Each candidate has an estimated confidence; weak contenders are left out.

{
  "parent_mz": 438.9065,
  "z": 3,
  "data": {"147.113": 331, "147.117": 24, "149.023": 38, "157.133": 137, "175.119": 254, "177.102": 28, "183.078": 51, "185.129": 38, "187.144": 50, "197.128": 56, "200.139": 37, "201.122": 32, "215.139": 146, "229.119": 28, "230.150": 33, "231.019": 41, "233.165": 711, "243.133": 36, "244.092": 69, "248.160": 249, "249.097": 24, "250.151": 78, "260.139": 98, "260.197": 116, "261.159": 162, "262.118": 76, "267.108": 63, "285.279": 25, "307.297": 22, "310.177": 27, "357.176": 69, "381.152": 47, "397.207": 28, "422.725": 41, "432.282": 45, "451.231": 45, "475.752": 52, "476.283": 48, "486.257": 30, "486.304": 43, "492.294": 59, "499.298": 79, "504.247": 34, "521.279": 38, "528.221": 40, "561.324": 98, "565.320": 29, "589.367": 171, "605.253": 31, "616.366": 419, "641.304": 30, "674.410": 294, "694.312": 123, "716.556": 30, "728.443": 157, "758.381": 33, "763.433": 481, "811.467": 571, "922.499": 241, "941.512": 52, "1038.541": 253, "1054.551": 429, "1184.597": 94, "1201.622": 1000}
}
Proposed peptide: LFNEHIEALTK - almost certain, 99%
Mods: none; Elemental formula: C60H95N15O18; Error: -0.2 ppm; Share of listed intensity explained: 62%; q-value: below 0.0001; Protein: Transcription elongation regulator 1 (Tcerg1, Q8CGF7); Position in protein: 947-957; Species: Mus musculus; Measured neutral mass: 1313.698 Da; Residues whose order the peaks leave open: N3-E4, A8-L9
Ion assignments: y1+ = 147.113 | int. AL-CO = 157.133 | int. AL = 185.129 | int. LT-CO = 187.144 | int. LT-H2O = 197.128 | int. LT = 215.139 | y2-H2O+ = 230.150 | a2+ = 233.165 | int. IE = 243.133 | int. NE = 244.092 | y2+ = 248.160 | int. EH-H2O = 249.097 | b2+ = 261.159 | int. FN = 262.118 | int. EH = 267.108 | int. NEH = 381.152 | y4+ = 432.282 | int. HIEA = 451.231 | b4+ = 504.247 | int. FNEH = 528.221 | y5+ = 561.324 | b5+ = 641.304 | y6+ = 674.410 | y7+ = 811.467 | y8-H2O+ = 922.499 | y9+ = 1054.551 | y10-NH3+ = 1184.597 | y10+ = 1201.622

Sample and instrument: Sample species: Mus musculus. Experimental condition: material: RNA pull-down eluate from differentiated neuronal cell lysate; extract: desthiobiotinylated RNA affinity purification. Peptides were generated by digestion with trypsin. For these measurements the instrument was Q Exactive HF. Fragments with a clear isotope pattern were recalculated as singly charged ions.